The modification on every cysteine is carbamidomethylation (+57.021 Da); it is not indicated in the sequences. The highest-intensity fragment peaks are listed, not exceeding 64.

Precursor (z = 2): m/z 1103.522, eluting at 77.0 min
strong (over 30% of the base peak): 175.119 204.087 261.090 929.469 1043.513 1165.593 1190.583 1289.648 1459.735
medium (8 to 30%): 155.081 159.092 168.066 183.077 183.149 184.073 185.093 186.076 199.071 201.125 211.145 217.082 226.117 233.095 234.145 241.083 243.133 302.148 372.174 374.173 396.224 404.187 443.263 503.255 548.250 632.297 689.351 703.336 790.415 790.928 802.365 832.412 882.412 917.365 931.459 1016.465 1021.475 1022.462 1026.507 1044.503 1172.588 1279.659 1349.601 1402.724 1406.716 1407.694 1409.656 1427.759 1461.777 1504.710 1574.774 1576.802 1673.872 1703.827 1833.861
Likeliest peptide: MELEEDGLVFNPSLEVGGDR (secure)
Modified residues: none; Formula: C94H148N24O35S; Backbone bonds with an ion: 15 of 19; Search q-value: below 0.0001; Order taken from the database: M1-E2, S13-L14, G17-D19
Interpreted peaks:
  175.119 y1
  185.093 internal-PS
  201.125 internal-SL
  233.095 a2
  243.133 internal-EL
  261.090 b2
  372.174 internal-ELE
  374.173 b3
  404.187 y4
  503.255 y5
  632.297 y6
  832.412 y8
  929.469 y9
  1016.465 b9
  1043.513 y10
  1190.583 y11
  1289.648 y12
  1402.724 y13
  1459.735 y14
  1574.774 y15
  1703.827 y16

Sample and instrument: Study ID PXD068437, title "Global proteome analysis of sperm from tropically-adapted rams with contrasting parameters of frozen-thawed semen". Sampled organism(s): Ovis aries. Conditions of this sample: strain: hair sheep. Enzyme: trypsin. Source instrument: Q Exactive Plus.